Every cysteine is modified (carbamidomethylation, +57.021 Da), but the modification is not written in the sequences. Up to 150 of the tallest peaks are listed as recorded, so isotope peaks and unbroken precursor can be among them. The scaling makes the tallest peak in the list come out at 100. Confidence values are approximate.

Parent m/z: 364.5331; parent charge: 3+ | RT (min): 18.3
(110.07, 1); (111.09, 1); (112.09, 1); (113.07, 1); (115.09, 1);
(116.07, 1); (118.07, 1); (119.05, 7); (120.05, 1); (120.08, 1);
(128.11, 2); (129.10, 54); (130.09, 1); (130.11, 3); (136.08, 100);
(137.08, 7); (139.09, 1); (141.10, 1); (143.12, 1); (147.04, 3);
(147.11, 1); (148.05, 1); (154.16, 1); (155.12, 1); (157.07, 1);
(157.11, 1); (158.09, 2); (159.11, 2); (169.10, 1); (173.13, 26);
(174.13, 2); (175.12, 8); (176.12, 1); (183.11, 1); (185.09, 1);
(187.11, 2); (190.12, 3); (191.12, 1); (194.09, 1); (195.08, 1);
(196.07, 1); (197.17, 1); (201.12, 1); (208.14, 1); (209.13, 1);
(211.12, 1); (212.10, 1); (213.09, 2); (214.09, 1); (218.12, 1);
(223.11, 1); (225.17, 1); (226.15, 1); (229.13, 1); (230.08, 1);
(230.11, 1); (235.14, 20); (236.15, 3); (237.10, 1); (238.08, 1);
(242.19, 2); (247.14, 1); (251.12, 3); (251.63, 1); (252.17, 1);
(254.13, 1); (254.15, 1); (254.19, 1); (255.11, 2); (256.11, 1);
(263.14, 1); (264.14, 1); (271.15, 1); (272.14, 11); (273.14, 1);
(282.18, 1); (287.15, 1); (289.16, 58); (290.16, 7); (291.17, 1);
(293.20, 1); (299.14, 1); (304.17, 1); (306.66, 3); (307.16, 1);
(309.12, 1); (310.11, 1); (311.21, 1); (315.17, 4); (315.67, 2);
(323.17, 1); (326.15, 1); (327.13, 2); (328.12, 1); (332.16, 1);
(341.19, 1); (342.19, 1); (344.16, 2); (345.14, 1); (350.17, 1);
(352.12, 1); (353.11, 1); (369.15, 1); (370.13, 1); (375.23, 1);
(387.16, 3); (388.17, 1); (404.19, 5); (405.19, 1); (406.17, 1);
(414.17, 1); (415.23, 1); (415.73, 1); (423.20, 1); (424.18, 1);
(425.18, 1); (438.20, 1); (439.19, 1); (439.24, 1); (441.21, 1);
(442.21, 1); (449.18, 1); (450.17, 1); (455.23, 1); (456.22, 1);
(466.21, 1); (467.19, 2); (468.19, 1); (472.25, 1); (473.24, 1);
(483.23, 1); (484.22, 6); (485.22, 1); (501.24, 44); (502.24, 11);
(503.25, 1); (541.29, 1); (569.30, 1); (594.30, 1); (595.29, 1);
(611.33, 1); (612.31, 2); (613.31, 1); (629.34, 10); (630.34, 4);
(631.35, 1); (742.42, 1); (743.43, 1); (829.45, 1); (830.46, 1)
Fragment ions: 112.09 -> Imm-R-NH3, 136.08 -> Imm-Y, 137.08 -> Imm-Y isotope, 157.11 -> y_1-H2O+, 158.09 -> y_1-NH3+, 159.11 -> internal VS-CO, 169.10 -> internal VS-H2O, 173.13 -> internal SI-CO, 174.13 -> internal SI-CO isotope, 175.12 -> y_1+, 176.12 -> y_1+ isotope, 183.11 -> internal SI-H2O, 185.09 -> internal PD-CO, 187.11 -> internal VS, 201.12 -> internal SI, 213.09 -> internal PD, 214.09 -> internal PD isotope, 226.15 -> internal KP, 230.08 -> internal DN, 235.14 -> a_2+, 236.15 -> a_2+ isotope, 242.19 -> internal IK, 251.12 -> y_4++, 251.63 -> y_4++ isotope, 263.14 -> b_2+, 264.14 -> b_2+ isotope, 271.15 -> y_2-H2O+, 272.14 -> y_2-NH3+, 273.14 -> y_2-NH3+ isotope, 289.16 -> y_2+, 290.16 -> y_2+ isotope, 291.17 -> y_2+ 2nd isotope, 306.66 -> y_5-NH3++, 307.16 -> y_5-NH3++ isotope, 315.17 -> y_5++, 315.67 -> y_5++ isotope, 327.13 -> internal PDN, 332.16 -> b_3-H2O+, 350.17 -> b_3+, 387.16 -> y_3-NH3+, 388.17 -> y_3-NH3+ isotope, 404.19 -> y_3+, 405.19 -> y_3+ isotope, 415.23 -> y_7++, 415.73 -> y_7++ isotope, 455.23 -> internal KPDN, 483.23 -> y_4-H2O+, 484.22 -> y_4-NH3+, 485.22 -> y_4-NH3+ isotope, 501.24 -> y_4+, 502.24 -> y_4+ isotope, 503.25 -> y_4+ 2nd isotope, 611.33 -> y_5-H2O+, 612.31 -> y_5-NH3+, 613.31 -> y_5-NH3+ isotope, 629.34 -> y_5+, 630.34 -> y_5+ isotope, 631.35 -> y_5+ 2nd isotope, 742.42 -> y_6+, 743.43 -> y_6+ isotope, 829.45 -> y_7+, 830.46 -> y_7+ isotope
Top hit: YVSIKPDNR
How sure: confident, 99%
Formula: C48H78N14O15; Mass error: +0.3 ppm; Explained intensity: 77%; Observed mass: 1090.577 Da; Order taken from the database: Y1-V2

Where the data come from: Experimental condition: run type: standard. Fragmented using HCD. Sample: chemically synthesised peptides.